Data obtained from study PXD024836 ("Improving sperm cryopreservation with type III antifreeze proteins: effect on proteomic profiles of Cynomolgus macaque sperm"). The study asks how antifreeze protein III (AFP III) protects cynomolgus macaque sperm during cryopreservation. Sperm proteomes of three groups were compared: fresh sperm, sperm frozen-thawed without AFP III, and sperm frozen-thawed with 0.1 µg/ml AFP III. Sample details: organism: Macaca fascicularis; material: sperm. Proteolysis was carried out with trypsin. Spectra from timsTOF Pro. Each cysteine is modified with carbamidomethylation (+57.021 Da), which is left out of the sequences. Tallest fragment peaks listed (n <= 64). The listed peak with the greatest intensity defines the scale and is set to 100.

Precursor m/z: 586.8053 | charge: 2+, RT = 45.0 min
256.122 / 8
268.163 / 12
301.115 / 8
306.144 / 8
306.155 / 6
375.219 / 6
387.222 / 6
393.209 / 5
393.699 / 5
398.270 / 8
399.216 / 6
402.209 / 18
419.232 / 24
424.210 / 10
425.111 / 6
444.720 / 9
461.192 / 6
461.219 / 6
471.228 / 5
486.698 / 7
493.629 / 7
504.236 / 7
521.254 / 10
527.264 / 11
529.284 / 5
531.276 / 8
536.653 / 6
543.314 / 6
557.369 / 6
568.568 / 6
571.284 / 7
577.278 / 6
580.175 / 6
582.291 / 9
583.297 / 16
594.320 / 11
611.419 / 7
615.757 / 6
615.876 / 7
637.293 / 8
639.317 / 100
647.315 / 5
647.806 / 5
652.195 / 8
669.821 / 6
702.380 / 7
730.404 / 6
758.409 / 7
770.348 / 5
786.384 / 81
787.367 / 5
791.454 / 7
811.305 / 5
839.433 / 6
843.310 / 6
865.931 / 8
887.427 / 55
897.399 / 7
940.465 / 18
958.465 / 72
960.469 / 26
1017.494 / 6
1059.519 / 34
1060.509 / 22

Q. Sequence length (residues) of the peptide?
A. Residue count: 10.

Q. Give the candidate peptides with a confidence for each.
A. ITATFGYPFR 0.99

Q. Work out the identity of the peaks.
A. 268.163 [b_3-H2O], 306.144 [internal TFG], 387.222 [b_4], 393.699 [y_6^2+], 402.209 [y_3-NH3], 419.232 [y_3], 471.228 [y_8-NH3^2+], 521.254 [y_9-H2O^2+], 582.291 [y_4], 639.317 [y_5], 786.384 [y_6], 887.427 [y_7], 940.465 [y_8-H2O], 958.465 [y_8], 1059.519 [y_9]

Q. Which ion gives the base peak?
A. The peak at m/z 639.317 is y_5: the last 5 residues (GYPFR), charge 1+.

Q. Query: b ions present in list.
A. b4.